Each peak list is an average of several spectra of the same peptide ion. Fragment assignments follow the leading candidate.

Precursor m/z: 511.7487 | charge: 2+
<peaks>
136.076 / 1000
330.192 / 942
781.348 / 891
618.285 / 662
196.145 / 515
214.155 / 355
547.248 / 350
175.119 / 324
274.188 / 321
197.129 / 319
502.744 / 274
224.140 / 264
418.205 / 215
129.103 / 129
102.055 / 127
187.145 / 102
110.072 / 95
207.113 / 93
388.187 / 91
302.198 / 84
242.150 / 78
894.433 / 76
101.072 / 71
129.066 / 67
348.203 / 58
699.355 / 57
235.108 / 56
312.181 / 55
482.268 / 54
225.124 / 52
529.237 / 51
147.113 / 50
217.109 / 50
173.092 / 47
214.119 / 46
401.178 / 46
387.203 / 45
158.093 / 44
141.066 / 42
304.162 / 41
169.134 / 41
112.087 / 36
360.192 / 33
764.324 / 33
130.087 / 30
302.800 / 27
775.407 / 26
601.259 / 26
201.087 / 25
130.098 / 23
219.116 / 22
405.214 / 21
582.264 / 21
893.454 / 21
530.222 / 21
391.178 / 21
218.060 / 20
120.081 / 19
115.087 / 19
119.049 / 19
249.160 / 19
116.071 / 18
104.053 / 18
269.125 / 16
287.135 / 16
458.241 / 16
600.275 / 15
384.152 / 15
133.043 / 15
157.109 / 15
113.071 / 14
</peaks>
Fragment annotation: y1 +R at 175.12; y2 +E at 304.16; y3 +N at 418.21; y4 +E at 547.25; y5 +A at 618.29; y6 +Y at 781.35; y6²⁺ at 391.18; y7 +L at 894.43; b2 +QL at 242.15; b3 +Y at 405.21; y1-H2O at 157.11; y1-NH3 at 158.09; y2-NH3 at 287.14; y3-NH3 at 401.18; y4-H2O at 529.24; y4-NH3 at 530.22; y5-H2O at 600.28; y5-NH3 at 601.26; y6-NH3 at 764.32; b2-H2O at 224.14; b2-NH3 at 225.12; b3-H2O at 387.20; b3-NH3 at 388.19; b4-H2O at 458.24; a1 at 101.07; a2 at 214.16; precursor-H2O²⁺ at 502.74; int(AE-CO) at 173.09; int(AE) at 201.09; int(YA-CO) at 207.11; int(YA) at 235.11; immonium E at 102.06; immonium R-NH3 at 112.09; immonium Y at 136.08
Candidate: QLYAENER
Posterior probability: 0.99
Modified residues: none | Elemental formula: C43H67N13O16 | Cleavages seen: 7 of 7 | Residues the ladder does not order: none

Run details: Sample organism: Escherichia coli. Dissociation method: HCD.